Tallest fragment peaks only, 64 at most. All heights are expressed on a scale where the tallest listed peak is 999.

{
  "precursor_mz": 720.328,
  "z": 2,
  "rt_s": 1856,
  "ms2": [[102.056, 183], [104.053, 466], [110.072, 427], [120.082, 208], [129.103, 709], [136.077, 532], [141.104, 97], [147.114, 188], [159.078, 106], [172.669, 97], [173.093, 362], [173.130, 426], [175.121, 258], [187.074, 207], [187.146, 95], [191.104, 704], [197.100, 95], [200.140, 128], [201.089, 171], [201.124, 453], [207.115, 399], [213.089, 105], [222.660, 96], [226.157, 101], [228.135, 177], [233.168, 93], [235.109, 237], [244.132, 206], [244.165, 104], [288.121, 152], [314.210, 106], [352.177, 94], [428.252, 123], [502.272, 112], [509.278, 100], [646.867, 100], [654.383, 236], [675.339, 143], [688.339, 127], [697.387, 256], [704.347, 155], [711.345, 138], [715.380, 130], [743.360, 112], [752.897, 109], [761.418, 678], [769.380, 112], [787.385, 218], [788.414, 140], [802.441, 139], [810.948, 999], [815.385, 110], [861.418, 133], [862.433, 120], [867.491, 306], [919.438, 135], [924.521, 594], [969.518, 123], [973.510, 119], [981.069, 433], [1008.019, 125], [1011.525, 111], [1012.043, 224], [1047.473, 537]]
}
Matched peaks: y2 191.104; b2 187.074; b3 288.121; b7 787.385; b9 1047.473; y2-H2O 173.093; y3-H2O 244.132; b7-H2O 769.380; a2 159.078; EKIM internal 502.272; imm(E) 102.056; imm(M) 104.053
Best match: DATEEKIMEMATA - high
Molecular formula: C58H98N14O24S2; Calculated monoisotopic mass: 1438.6320 Da; Share of listed intensity explained: 22%; Cleavages seen: 5 of 12; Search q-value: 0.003; From protein: ABC transporter (DEACI_0418, A0A8S0WED2); Species: Acididesulfobacillus acetoxydans; Neutral mass: 1438.641 Da; Stretches of unproven order: D1-A2, E4-I7, M8-E9, M10-A11, T12-A13

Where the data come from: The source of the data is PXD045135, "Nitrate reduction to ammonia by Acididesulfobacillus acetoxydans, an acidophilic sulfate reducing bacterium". The sample analysed here came from Acididesulfobacillus acetoxydans. Recorded for this sample: strain: DSM 29876; material: cells; medium: anoxic basal medium with glycerol and yeast extract; time: mid-exponential phase; treatment: nitrate as electron acceptor (20 mM nitrate). The proteins had been digested by trypsin. The mass spectrometer used was Orbitrap Exploris 480, with HCD as the fragmentation method.